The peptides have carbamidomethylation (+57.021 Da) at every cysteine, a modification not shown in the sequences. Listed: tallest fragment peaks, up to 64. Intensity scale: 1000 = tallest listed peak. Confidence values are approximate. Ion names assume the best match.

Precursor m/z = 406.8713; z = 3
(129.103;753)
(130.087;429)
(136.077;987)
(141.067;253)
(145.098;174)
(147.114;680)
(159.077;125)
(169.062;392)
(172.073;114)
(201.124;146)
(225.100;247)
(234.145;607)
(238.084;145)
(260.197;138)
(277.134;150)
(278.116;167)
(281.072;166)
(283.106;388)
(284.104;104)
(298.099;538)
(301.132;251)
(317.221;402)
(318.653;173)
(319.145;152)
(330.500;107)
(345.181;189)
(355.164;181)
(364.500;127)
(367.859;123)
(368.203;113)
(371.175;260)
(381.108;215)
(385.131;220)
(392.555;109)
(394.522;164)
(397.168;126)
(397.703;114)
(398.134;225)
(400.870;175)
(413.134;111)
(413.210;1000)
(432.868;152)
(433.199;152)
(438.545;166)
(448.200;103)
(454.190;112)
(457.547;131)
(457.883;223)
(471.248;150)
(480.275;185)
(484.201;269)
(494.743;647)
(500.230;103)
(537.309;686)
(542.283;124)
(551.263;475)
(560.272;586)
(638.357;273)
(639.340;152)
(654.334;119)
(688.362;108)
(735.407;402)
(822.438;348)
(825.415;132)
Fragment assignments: y_1 +K = 147.114; y_2 +L = 260.197; y_3 +G = 317.221; y_4 +Y = 480.275; y_5 +G = 537.309; y_6 +T = 638.357; y_7 +P = 735.407; y_7++ = 368.203; y_8 +S = 822.438; y_10++ +CH = 560.272; b_3 +VCH = 397.168; b_4 +S = 484.201; y_1-H2O = 129.103; y_1-NH3 = 130.087; y_9-H2O++ = 471.248; y_10-H2O++ = 551.263; precursor-H2O+++ = 400.870; int GYG = 278.116; int CHS = 385.131; imm. Y = 136.077
Top hit: VCHSPTGYGLK
Certainty: 99%
Mods: only the fixed ones
Elemental formula: C53H83N15O16S
Theoretical neutral mass: 1217.5863 Da
Mass error: +4.7 ppm
Explained intensity: 44%
Backbone bonds with an ion: 9 of 10
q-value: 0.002
Measured neutral mass: 1217.592 Da

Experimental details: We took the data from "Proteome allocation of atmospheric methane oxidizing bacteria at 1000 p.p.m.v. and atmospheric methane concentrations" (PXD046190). Species in the dataset: Methylocystis rosea SV97 and Methylocapsa palsarum. Proteolysis: trypsin. Fragmentation by HCD; spectra measured on Orbitrap Exploris 480.